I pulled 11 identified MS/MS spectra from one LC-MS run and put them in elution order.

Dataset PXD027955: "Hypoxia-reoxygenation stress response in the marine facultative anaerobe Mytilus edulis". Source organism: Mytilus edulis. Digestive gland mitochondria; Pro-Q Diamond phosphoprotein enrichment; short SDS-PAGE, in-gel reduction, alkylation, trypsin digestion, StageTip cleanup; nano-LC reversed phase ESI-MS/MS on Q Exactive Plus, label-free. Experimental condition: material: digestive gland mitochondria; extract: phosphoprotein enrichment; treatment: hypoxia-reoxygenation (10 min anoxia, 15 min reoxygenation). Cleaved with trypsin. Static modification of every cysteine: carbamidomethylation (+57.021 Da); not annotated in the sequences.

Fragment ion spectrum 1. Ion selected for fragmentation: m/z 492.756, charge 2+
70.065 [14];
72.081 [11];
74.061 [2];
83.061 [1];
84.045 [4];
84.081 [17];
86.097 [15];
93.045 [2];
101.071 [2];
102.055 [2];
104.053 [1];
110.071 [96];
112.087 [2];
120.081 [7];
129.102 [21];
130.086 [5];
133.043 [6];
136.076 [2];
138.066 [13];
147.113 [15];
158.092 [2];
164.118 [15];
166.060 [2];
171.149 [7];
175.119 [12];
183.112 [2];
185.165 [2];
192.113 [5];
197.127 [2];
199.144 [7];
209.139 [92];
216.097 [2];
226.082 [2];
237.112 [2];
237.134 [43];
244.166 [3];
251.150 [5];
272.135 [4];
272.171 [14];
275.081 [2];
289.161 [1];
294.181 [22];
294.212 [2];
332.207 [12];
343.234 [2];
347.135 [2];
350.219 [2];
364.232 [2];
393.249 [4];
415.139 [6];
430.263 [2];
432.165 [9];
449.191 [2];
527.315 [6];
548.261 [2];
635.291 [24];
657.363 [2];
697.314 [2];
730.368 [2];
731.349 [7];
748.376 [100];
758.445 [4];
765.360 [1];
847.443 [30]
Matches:
* HVISVCNR [99%]
Fragment ions: y1 175.119 | y2 289.161 | y3 449.191 | y4 548.261 | y5 635.291 | y6 748.376 | y7 847.443 | b2 237.134 | b3 350.219 | y1-NH3 158.092 | y2-NH3 272.135 | y3-NH3 432.165 | y6-H2O 730.368 | y6-NH3 731.349 | b3-H2O 332.207 | a2 209.139 | int(CN) 275.081 | int(SVC) 347.135 | immonium V 72.081 | immonium L/I 86.097 | immonium H 110.071 | immonium R-NH3 112.087 | immonium C(cam) 133.043

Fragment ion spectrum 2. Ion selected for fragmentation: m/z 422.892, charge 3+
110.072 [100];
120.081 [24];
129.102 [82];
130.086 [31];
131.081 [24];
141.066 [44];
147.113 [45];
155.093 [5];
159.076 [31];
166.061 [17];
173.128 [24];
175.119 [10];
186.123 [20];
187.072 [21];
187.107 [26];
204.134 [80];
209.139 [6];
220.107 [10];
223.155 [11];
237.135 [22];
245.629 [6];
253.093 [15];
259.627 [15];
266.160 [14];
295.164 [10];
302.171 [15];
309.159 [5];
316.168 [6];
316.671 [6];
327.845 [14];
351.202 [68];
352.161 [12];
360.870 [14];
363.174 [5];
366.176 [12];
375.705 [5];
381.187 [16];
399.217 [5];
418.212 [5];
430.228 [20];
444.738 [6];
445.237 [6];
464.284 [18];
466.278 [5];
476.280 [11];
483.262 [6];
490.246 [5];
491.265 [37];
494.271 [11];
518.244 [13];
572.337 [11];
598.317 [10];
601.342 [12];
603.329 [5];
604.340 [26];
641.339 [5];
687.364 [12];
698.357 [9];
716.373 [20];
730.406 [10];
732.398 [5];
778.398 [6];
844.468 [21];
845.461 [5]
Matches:
* ADVHKDHIFGK [99%]
Fragment ions: y1 147.113 | y2 204.134 | y3 351.202 | y4 464.284 | y5 601.342 | y6 716.373 | y7 844.468 | y8²⁺ 491.265 | y8³⁺ 327.845 | y9³⁺ 360.870 | y10²⁺ 598.317 | b2 187.072 | y1-H2O 129.102 | y1-NH3 130.086 | y2-H2O 186.123 | y2-NH3 187.107 | y6-H2O 698.357 | a2 159.076 | int(VH-CO) 209.139 | int(VH) 237.135 | int(DH) 253.093 | int(HK) 266.160 | int(DVH) 352.161 | int(DHI) 366.176 | int(HKD) 381.187 | int(KDHI) 494.271 | int(HKDH) 518.244 | immonium H 110.072 | immonium F 120.081

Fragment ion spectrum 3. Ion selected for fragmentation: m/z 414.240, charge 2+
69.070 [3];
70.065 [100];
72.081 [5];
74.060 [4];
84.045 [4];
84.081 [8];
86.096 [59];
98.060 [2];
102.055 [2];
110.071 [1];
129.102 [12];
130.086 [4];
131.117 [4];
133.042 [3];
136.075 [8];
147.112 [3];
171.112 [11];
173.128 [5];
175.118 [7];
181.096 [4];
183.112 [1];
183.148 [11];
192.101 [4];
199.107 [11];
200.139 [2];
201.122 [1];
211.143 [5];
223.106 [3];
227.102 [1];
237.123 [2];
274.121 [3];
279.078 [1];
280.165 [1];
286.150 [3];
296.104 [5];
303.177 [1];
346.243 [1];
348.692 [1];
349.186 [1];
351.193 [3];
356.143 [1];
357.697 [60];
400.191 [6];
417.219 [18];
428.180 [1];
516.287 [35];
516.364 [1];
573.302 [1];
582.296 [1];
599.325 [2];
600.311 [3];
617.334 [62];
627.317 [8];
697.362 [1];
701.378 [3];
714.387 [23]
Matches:
* LPTVNQR [99%]
Fragment ions: y1 175.118 | y2 303.177 | y3 417.219 | y4 516.287 | y5 617.334 | y6 714.387 | y6²⁺ 357.697 | b2 211.143 | y2-NH3 286.150 | y3-NH3 400.191 | y5-H2O 599.325 | y5-NH3 600.311 | y6-NH3 697.362 | y6-H2O²⁺ 348.692 | y6-NH3²⁺ 349.186 | a2 183.148 | int(PT-CO) 171.112 | int(TV-CO) 173.128 | int(PT-H2O) 181.096 | int(TV-H2O) 183.112 | int(PT) 199.107 | int(TV) 201.122 | immonium P 70.065 | immonium V 72.081 | immonium T 74.060 | immonium Q-NH3 84.045 | immonium L/I 86.096

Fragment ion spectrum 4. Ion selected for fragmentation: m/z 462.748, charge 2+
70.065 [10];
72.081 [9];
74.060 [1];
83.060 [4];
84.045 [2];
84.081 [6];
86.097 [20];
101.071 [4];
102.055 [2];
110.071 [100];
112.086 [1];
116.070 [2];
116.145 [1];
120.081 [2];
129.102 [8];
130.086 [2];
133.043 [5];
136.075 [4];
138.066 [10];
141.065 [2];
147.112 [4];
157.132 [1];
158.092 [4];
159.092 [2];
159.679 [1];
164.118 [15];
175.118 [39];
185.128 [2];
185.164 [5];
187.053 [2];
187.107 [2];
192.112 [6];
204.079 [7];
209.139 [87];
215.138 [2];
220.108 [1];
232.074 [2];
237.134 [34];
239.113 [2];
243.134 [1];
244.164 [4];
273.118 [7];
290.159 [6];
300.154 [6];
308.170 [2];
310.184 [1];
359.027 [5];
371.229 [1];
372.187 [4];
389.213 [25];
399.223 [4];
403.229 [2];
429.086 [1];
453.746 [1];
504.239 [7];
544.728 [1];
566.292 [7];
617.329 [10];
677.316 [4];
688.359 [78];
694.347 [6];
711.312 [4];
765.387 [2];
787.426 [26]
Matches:
* HVALDVDR [99%]
Fragment ions: y1 175.118 | y3 389.213 | y4 504.239 | y5 617.329 | y6 688.359 | y7 787.426 | b2 237.134 | b3 308.170 | y1-NH3 158.092 | y2-NH3 273.118 | y3-NH3 372.187 | b3-H2O 290.159 | a2 209.139 | prec-H2O²⁺ 453.746 | int(AL-CO) 157.132 | int(AL) 185.128 | int(ALD) 300.154 | int(VALD) 399.223 | immonium V 72.081 | immonium L/I 86.097 | immonium H 110.071 | immonium R-NH3 112.086

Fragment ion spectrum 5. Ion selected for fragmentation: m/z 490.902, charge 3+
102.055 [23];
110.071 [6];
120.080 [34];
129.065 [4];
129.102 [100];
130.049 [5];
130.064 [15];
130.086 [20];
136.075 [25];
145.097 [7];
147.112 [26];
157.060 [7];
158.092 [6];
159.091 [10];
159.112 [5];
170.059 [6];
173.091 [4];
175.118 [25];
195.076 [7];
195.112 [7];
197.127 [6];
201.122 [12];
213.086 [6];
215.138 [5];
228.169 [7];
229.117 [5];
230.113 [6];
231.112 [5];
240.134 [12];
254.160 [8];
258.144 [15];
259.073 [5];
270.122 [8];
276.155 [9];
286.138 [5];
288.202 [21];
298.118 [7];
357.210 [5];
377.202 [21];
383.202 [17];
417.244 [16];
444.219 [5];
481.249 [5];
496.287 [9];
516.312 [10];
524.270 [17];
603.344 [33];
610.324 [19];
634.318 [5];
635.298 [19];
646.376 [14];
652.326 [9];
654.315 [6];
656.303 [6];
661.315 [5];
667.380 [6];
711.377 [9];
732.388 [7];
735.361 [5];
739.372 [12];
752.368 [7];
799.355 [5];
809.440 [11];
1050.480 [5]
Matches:
* VKEWEM[Oxidation]QFTEK [99%]
Fragment ions: y1 147.112 | y2 276.155 | y3 377.202 | y4 524.270 | y5 652.326 | y6 799.355 | b2 228.169 | b3 357.210 | y1-H2O 129.102 | y1-NH3 130.086 | y2-H2O 258.144 | y5-H2O 634.318 | y5-NH3 635.298 | y6-CH4SO 735.361 | y8-CH4SO 1050.480 | b5-H2O 654.315 | int(KEW) 444.219 | immonium E 102.055 | immonium F 120.080 | immonium W 159.091

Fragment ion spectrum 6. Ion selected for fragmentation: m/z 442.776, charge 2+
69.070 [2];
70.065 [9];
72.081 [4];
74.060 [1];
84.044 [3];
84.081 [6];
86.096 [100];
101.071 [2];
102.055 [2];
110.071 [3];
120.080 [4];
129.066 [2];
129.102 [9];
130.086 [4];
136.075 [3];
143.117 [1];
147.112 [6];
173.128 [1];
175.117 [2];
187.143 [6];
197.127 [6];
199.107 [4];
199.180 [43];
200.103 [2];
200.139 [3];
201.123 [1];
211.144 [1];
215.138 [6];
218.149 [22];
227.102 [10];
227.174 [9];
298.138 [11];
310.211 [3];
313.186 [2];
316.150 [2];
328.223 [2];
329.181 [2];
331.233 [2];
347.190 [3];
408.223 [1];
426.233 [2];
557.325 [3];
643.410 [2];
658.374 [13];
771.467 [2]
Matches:
* LITIPEAK [99%]
Fragment ions: y1 147.112 | y2 218.149 | y3 347.190 | y5 557.325 | y6 658.374 | b2 227.174 | b3 328.223 | y1-H2O 129.102 | y1-NH3 130.086 | y2-H2O 200.139 | y2-NH3 201.123 | y3-H2O 329.181 | y4-H2O 426.233 | b3-H2O 310.211 | a2 199.180 | int(IT-CO) 187.143 | int(IT-H2O) 197.127 | int(PE-CO) 199.107 | int(IP) 211.144 | int(IT) 215.138 | int(PE) 227.102 | int(PEA) 298.138 | immonium P 70.065 | immonium T 74.060 | immonium E-H2O 84.044 | immonium K-NH3 84.081 | immonium L/I 86.096 | immonium E 102.055

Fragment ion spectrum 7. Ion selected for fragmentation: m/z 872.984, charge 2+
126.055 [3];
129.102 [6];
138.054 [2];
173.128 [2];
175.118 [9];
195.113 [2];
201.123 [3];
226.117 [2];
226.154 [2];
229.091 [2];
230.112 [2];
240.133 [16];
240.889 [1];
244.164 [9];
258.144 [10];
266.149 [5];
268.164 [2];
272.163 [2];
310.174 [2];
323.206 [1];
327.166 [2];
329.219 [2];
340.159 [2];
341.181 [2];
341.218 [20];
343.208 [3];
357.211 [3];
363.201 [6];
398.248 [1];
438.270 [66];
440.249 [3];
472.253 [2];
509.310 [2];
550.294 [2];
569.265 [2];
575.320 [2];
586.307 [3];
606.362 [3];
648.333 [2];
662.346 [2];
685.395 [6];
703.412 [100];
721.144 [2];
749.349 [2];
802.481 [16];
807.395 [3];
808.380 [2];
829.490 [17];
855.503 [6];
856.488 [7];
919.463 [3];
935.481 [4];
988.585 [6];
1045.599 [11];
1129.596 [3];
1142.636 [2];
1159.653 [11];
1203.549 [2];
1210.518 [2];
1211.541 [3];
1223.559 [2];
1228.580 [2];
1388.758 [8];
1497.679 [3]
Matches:
* GSIVTQNGSVVPPAPPPK [99%]
Fragment ions: y2 244.164 | y3 341.218 | y4 438.270 | y5 509.310 | y6 606.362 | y7 703.412 | y8 802.481 | y10 988.585 | y11 1045.599 | y12 1159.653 | y14 1388.758 | b3 258.144 | b4 357.211 | y1-H2O 129.102 | y2-H2O 226.154 | y3-H2O 323.206 | y12-NH3 1142.636 | b3-H2O 240.133 | b5-H2O 440.249 | a4 329.219 | int(SI-CO) 173.128 | int(PP) 195.113 | int(SI) 201.123 | int(TQ) 230.112 | int(PPA) 266.149 | int(PPAP) 363.201

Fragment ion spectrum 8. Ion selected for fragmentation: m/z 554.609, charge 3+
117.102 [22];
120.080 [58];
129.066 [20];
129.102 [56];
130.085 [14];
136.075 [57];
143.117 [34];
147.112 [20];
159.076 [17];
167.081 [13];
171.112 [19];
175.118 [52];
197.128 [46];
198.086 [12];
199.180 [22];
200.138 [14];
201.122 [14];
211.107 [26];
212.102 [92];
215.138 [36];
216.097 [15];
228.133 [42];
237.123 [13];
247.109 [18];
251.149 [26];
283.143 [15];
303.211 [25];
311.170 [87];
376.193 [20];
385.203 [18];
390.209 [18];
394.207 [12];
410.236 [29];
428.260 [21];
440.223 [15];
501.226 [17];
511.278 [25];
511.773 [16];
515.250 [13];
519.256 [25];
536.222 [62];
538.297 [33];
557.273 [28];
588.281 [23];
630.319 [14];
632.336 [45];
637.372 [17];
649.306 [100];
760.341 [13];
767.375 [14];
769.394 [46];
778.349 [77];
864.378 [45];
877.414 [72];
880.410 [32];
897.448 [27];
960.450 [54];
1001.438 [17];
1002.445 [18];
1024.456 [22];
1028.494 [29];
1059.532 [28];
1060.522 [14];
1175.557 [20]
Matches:
* TGTNLFMQHLESQR [99%]
Fragment ions: y1 175.118 | y3 390.209 | y4 519.256 | y5 632.336 | y6 769.394 | y6²⁺ 385.203 | y7 897.448 | y8 1028.494 | y9 1175.557 | y9²⁺ 588.281 | b2 159.076 | y6-H2O²⁺ 376.193 | y7-NH3 880.410 | y7-H2O²⁺ 440.223 | immonium F 120.080
Looks chimeric with: VQPNVVM[Oxidation]VELCNSR/3 at m/z 554.28, with b2 228.133 | y4 536.222 | b5 538.297 | y5 649.306 | y6 778.349 | y7 877.414 | y8 1024.456

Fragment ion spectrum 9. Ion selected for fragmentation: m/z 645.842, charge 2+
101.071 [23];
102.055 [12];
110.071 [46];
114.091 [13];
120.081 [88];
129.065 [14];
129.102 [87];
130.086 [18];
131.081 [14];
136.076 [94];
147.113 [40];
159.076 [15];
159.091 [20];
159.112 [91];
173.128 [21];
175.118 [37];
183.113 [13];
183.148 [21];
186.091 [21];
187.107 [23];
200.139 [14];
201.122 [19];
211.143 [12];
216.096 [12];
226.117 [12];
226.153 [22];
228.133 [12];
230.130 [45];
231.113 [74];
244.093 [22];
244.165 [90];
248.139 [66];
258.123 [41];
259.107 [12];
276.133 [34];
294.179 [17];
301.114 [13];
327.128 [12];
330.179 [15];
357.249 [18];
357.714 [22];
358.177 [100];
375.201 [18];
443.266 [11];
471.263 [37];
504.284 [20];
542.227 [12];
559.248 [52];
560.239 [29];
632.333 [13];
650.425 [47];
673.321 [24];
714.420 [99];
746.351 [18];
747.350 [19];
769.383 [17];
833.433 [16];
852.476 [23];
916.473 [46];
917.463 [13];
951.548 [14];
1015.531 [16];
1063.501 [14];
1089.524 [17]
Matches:
* QFVSDPIM[Oxidation]IPK [99%]
Fragment ions: y1 147.113 | y2 244.165 | y3 357.249 | y4 504.284 | y6 714.420 | y6²⁺ 357.714 | y8 916.473 | b2 276.133 | b3 375.201 | y1-H2O 129.102 | y1-NH3 130.086 | y2-H2O 226.153 | y6-CH4SO 650.425 | y8-CH4SO 852.476 | y9-CH4SO 951.548 | b2-H2O 258.123 | b2-NH3 259.107 | b3-NH3 358.177 | b5-H2O 559.248 | b5-NH3 560.239 | b7-H2O 769.383 | a1 101.071 | a2 248.139 | int(VS-CO) 159.112 | int(PI-CO) 183.148 | int(VS) 187.107 | int(PI) 211.143 | int(PIM[Oxidation]I) 471.263 | immonium F 120.081

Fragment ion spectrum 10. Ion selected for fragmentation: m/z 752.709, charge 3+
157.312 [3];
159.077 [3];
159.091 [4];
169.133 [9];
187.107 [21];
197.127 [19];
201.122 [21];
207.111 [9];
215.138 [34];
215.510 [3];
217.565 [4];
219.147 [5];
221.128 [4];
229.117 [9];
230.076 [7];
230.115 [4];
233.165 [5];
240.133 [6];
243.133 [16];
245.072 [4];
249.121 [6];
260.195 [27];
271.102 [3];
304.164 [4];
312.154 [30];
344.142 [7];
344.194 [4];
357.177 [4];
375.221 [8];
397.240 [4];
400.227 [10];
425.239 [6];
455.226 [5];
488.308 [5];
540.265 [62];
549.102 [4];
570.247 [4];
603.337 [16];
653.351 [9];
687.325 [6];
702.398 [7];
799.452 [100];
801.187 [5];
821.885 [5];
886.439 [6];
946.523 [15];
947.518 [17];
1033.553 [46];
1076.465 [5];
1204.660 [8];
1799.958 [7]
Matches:
* ELFTDADNFGISFPVDLDIK [90%]
Fragment ions: y2 260.195 | y3 375.221 | y4 488.308 | y5 603.337 | y6 702.398 | y7 799.452 | y7²⁺ 400.227 | y8 946.523 | y9 1033.553 | b2 243.133 | a2 215.138 | int(PV-CO) 169.133 | int(PV) 197.127 | int(IS) 201.122 | int(FT-CO) 221.128 | int(DL) 229.117 | int(DN) 230.076 | int(FT) 249.121 | int(PVD) 312.154 | int(DLD) 344.142 | int(FPV) 344.194 | int(PVDL) 425.239 | int(PVDLD) 540.265 | int(PVDLDI) 653.351

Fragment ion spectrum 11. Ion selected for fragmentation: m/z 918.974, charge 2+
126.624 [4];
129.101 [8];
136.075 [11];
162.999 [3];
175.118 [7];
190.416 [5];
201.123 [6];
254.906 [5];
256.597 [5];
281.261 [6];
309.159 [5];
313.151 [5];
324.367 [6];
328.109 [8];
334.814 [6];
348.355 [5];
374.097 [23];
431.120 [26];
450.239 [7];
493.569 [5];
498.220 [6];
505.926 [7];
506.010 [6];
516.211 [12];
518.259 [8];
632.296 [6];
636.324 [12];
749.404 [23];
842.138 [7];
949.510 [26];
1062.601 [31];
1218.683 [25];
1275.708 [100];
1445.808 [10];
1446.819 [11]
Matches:
* EDM[Oxidation]GIGGVLSLLWFQR [90%]
Fragment ions: y1 175.118 | y3 450.239 | y4 636.324 | y5 749.404 | y7 949.510 | y8 1062.601 | y10 1218.683 | y11 1275.708 | y13 1445.808 | b3-CH4SO 328.109 | b3-H2O 374.097 | b4-H2O 431.120 | int(LS) 201.123 | y13 iso1 1446.819